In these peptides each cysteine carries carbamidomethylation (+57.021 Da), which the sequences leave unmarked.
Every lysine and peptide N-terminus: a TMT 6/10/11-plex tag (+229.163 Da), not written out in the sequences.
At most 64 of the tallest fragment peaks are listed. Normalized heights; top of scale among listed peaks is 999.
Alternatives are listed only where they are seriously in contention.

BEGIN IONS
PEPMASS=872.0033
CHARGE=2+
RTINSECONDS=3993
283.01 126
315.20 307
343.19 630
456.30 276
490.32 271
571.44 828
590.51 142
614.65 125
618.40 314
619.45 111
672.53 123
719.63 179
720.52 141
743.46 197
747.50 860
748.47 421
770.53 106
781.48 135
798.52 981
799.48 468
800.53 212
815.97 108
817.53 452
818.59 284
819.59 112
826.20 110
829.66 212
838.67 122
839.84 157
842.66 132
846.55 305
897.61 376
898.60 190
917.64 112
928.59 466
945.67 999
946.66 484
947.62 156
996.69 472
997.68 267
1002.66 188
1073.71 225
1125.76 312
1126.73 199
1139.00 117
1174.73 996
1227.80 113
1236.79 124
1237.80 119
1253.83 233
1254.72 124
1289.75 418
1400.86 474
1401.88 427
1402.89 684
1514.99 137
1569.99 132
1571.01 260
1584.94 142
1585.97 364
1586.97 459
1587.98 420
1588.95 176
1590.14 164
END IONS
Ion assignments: 798.52 y7 | 897.61 y8 | 996.69 y9 | 1125.76 y10 | 1253.83 y11 | 1400.86 y12 | 343.19 b1 | 490.32 b2 | 618.40 b3 | 747.50 b4 | 846.55 b5 | 945.67 b6 | 1227.80 b9 | 781.48 y7-NH3 | 1236.79 y11-NH3 | 829.66 b5-NH3 | 928.59 b6-NH3 | 315.20 a1 | 590.51 a3 | 917.64 a6 | 619.45 b3+i | 748.47 b4+i | 799.48 y7+i | 898.60 y8+i | 946.66 b6+i | 997.68 y9+i | 1126.73 y10+i | 1237.80 y11-NH3+i | 1254.72 y11+i | 1401.88 y12+i
Sequence: LFQEVVPNALVER
Reliability: 0.99
Chemical formula: C77[13C]4H132N19[15N]O22 | Calculated monoisotopic mass: 1741.9930 Da | Error: -0.5 ppm | Cleavages seen: 7 of 12 | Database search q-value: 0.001 | Protein match: EGF-like domain-containing protein (PECAL_5P17310, A0A8J2SUE6) | Location: 1109-1121 | Organism: Pelagomonas calceolata | Measured neutral mass: 1741.992 Da | Order not fixed by the main ion series: P7-A9, L10-R13

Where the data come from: Sample: Pelagomonas calceolata. Experimental condition: strain: CCMP1756; material: cells; medium: Aquil synthetic seawater; mixed conditions: iron replete, deplete and resupply at high and low light, day and night, plus pooled reference; fraction: 4. Proteolytic enzyme: trypsin. Spectra were acquired by CID fragmentation; the instrument was LTQ Orbitrap Velos. Fragments were measured at unit resolution, so match them within 0.5 m/z.